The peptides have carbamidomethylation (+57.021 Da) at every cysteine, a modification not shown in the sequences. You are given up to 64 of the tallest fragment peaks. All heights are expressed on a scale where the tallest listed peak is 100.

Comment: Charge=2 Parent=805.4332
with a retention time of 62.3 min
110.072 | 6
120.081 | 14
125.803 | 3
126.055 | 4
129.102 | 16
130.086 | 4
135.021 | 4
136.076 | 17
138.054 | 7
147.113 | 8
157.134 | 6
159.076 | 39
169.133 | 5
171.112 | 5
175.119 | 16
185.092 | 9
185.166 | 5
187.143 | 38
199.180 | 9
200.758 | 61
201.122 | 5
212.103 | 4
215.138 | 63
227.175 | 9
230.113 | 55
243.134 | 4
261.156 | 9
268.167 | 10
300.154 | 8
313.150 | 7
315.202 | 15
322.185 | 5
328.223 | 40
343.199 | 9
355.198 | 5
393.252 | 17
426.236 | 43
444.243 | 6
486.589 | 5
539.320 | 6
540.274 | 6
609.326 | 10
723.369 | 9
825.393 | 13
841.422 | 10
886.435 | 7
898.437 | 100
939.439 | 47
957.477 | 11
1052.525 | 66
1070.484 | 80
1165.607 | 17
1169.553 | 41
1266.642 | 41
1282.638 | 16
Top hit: TIIIVGDGPGFYTTR, almost certain, 99%
Modified residues: none
Molecular formula: C74H116N18O22
Intensity explained: 43%
Backbone bonds with an ion: 8 of 14
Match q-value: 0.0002
Protein match: Trifunctional enzyme subunit alpha, mitochondrial (410325, A0A7M7R7K7)
Precursor neutral mass: 1608.852 Da
Order not fixed by the main ion series: T1-I2, G6-D7, P9-F11, Y12-T14
Interpreted peaks:
mz,ion
175.119,y1
540.274,y4
841.422,y7
898.437,y8
1070.484,y10
1169.553,y11
1282.638,y12
215.138,b2
328.223,b3
187.143,a2
199.180,II-CO internal
212.103,GPG internal
227.175,II internal
120.081,Imm-F
136.076,Imm-Y

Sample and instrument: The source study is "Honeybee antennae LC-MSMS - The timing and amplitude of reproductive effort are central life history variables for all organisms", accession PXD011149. The biological source of the sample is Apis mellifera. The digesting enzyme was trypsin. The experiment used Q Exactive as its mass spectrometer.